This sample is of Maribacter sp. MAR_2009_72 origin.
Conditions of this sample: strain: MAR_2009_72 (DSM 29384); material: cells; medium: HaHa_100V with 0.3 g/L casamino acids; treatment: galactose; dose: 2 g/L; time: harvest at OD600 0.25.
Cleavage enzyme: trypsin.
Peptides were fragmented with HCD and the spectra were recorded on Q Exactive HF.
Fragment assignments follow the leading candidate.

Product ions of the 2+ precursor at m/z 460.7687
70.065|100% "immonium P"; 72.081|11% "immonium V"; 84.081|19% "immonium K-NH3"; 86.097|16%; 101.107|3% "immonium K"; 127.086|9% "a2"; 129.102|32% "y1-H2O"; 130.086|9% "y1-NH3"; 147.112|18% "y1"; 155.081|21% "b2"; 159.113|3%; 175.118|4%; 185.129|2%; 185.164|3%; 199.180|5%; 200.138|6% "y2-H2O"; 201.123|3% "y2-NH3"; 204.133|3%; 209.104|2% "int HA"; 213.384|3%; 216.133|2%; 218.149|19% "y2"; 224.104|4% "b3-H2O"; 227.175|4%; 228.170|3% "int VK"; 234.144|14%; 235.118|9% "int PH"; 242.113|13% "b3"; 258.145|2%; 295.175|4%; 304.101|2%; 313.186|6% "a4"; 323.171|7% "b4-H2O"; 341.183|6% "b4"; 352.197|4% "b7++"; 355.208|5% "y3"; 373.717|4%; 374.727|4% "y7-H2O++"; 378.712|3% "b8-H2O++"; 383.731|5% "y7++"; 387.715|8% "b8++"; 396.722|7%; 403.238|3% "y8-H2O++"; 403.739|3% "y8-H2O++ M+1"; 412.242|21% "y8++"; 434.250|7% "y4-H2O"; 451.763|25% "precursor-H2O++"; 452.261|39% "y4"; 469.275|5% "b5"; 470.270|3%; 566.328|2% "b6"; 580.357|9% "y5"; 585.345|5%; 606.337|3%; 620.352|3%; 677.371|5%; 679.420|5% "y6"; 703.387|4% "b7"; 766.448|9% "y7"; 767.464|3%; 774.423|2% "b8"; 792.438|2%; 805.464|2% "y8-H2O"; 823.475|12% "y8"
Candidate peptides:
* PGSVKPHAK (0.99)
Mods: none
Precursor mass error: -1.2 ppm
Intensity explained: 83%
Bonds covered: 8 of 8
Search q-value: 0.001
Neutral mass: 919.523 Da
Order not fixed by the main ion series: none